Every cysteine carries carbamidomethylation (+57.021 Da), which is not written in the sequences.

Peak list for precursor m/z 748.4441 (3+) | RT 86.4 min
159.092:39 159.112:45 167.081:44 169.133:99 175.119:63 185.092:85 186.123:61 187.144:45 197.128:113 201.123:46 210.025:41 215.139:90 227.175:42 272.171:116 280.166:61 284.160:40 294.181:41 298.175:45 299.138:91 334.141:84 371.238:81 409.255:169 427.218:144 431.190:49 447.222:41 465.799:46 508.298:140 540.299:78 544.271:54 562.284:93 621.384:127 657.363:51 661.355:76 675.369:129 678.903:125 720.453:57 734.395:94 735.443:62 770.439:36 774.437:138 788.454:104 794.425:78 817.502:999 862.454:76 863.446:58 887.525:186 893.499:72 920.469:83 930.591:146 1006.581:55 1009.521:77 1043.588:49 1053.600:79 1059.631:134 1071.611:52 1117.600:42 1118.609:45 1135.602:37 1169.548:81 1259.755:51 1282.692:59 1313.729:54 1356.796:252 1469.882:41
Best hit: VPSYTLILPSLELPVLHVPR
Conf.: very high, 99%
Runners-up: nothing close
Modifications: none
Elemental formula: C107H175N25O27
Precursor mass error: +0.7 ppm
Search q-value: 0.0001
Protein's organism: Homo sapiens
Observed mass: 2242.310 Da
Assignments: [(167.081, "PS-18 internal"), (169.133, "a2"), (175.119, "y1"), (185.092, "PS internal"), (186.123, "y3^2"), (187.144, "TL-28 internal"), (197.128, "b2"), (201.123, "SL internal"), (215.139, "TL internal"), (227.175, "LI internal"), (272.171, "y2"), (280.166, "LPS-18 internal"), (284.160, "b3"), (298.175, "LPS internal"), (371.238, "y3"), (409.255, "y7^2"), (427.218, "PSLE internal"), (447.222, "b4"), (465.799, "y8^2"), (508.298, "y4"), (540.299, "PSLEL internal"), (562.284, "PSYTL internal"), (621.384, "y5"), (661.355, "b6"), (675.369, "PSYTLI internal"), (678.903, "y12^2"), (720.453, "y6"), (735.443, "y13^2"), (774.437, "b7"), (817.502, "y7"), (887.525, "b8"), (930.591, "y8"), (1053.600, "b10-18"), (1059.631, "y9"), (1071.611, "b10"), (1259.755, "y11"), (1313.729, "b12"), (1356.796, "y12"), (1469.882, "y13")]

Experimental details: Biological source: Homo sapiens. The protein sample was treated with trypsin for digestion. The mass spectrometer used for acquisition was Q Exactive HF.